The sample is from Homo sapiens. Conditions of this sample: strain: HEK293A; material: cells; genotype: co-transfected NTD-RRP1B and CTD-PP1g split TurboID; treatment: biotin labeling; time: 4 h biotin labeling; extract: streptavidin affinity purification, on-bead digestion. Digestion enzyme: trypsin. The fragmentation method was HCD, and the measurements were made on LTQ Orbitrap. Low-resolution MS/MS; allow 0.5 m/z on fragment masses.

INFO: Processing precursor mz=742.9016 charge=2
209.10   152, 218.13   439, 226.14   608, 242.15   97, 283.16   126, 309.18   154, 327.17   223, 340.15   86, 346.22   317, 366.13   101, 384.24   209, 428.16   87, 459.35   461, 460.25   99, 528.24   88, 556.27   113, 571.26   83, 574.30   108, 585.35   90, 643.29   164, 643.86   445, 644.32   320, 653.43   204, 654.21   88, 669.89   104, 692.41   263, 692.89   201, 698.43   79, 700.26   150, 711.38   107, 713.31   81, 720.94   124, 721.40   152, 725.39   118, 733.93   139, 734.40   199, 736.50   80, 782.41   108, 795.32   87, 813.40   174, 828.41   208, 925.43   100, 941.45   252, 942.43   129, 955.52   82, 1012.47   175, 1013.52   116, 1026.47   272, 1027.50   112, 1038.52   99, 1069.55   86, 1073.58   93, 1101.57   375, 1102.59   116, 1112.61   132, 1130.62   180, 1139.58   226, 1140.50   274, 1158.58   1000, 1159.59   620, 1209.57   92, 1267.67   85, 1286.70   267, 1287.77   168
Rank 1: TPKGPS[+27.9949]SVEDIKAK
Confidence: low
Other possibilities: TPKGPSS[+27.9949]VEDIKAK - low
Localization is not certain.
Measured neutral mass: 1483.789 Da
Peak assignments (best match):
1158.58: y11+
1159.59: y11+ isotope
459.35: y4+
643.86: y12++
218.13: y2+
1101.57: y10+
346.22: y3+
1026.47: b10+
1286.70: y12+
692.41: y13++
1139.58: b11+
327.17: b3+
384.24: b4+
1287.77: y12+ isotope
309.18: b3-H2O+
733.93: prec-H2O++
1102.59: y10+ isotope
1027.50: b10+ isotope
782.41: b8+
574.30: y5+
366.13: b4-H2O+
460.25: y4+ isotope
1267.67: b12+